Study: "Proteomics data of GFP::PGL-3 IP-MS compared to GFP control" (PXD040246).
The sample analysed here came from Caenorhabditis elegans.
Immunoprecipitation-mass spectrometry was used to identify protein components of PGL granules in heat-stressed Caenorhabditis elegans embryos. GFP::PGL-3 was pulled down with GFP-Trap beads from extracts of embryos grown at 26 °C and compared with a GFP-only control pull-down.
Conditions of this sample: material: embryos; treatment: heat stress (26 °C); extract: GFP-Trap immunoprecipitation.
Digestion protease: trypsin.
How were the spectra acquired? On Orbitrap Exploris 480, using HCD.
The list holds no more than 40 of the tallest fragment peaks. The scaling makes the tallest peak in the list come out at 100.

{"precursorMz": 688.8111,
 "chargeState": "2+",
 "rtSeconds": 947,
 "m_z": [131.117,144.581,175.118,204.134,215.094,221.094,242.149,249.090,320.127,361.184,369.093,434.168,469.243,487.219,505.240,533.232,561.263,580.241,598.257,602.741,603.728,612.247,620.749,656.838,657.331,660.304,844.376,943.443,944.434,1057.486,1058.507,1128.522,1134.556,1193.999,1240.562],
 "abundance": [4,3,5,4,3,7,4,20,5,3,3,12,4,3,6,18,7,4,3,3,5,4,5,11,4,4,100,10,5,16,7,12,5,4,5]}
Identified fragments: y1 175.118 | y3 361.184 | y5 561.263 | y8 844.376 | y9 943.443 | y10 1057.486 | y11 1128.522 | b2 249.090 | b3 320.127 | b4 434.168 | b5 533.232 | a2 221.094 | a5 505.240
Best match: M[+15.9949]TANVPADAEEGR
Reliability: 99%
Modifications: oxidation on M1; Monoisotopic mass: 1375.6038 Da; Mass error: +2.8 ppm; Matched intensity: 70%; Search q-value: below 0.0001; Organism: Caenorhabditis elegans